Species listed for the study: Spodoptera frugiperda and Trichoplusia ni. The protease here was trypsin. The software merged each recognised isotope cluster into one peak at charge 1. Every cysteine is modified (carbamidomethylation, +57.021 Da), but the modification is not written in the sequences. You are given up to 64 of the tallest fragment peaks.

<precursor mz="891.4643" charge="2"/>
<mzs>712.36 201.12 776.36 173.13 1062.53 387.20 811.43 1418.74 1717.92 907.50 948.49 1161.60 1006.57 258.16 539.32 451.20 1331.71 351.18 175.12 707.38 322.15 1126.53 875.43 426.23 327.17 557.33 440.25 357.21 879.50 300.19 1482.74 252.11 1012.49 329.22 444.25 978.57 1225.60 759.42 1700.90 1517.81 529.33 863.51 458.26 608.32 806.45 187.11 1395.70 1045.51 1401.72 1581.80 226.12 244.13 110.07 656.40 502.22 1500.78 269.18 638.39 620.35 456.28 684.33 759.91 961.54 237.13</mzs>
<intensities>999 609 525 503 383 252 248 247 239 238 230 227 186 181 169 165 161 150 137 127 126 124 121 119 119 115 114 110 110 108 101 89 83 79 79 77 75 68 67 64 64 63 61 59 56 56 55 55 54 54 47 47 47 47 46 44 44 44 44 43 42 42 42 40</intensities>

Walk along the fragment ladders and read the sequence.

The neutral mass of the precursor (m/z 891.4643, 2+) is 1780.914 Da.

From the C-terminus, the y series, with water plus one proton (19.018) as its origin:
y1 175.12: +156.10 = R
y2 322.15: +147.03 = M(+15.99)
y3 451.20: +129.05 = E
y 776.36: +325.16 = a gap (residues unknown)
y 875.43: +99.07 = V
y 1012.49: +137.06 = H
y 1126.53: +114.04 = N
y 1225.60: +99.07 = V
y 1395.70: +170.10 = a gap consistent with A + V, or G + L/I
y 1482.74: +87.04 = S
y 1581.80: +99.06 = V
Step from the last y ion to MH+: 200.12 = a gap consistent with L/I + S, or T + V

b series read N-terminus first; origin at a proton (1.007):
b2 201.12: +200.11 = a gap consistent with L/I + S, or T + V
b3 300.19: +99.07 = V
b5 444.25: +144.06 = a gap consistent with G + S
b6 557.33: +113.08 = L/I
b7 656.40: +99.07 = V
b9 907.50: +251.10 = a gap consistent with H + N
b10 1006.57: +99.07 = V

Across the two ladders, b 444.25 to the complement of y 1395.70: 57.02 = G

These steps get as far as (200.11 Da)VSGLVNHV(325.16 Da)EM(ox)R, leaving the gaps open. Each L may be isoleucine.

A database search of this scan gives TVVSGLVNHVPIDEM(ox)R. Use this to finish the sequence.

TV accounts for the 200.11 gap (calc. 200.116).
PID accounts for the 325.16 gap (calc. 325.164).
Peptide mass: 1780.914 Da (calculated).

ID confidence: 99%
Peak assignments: 110.07: imm H; 173.13: a2; 175.12: y1; 187.11: int VS; 201.12: b2; 226.12: int VSG-18; 237.13: int HV; 244.13: int VSG; 252.11: int NH; 258.16: y2-64; 300.19: b3; 322.15: y2; 351.18: int VNH; 357.21: int VSGL; 387.20: y3-64; 426.23: b5-18; 444.25: b5; 451.20: y3; 502.22: y4-64; 529.33: a6; 539.32: b6-18; 557.33: b6; 638.39: b7-18; 656.40: b7; 712.36: y6-64; 776.36: y6; 811.43: y7-64; 875.43: y7; 879.50: a9; 907.50: b9; 948.49: y8-64; 978.57: a10; 1006.57: b10; 1012.49: y8; 1062.53: y9-64; 1126.53: y9; 1161.60: y10-64; 1225.60: y10; 1331.71: y12-64; 1395.70: y12; 1418.74: y13-64; 1482.74: y13; 1517.81: y14-64; 1581.80: y14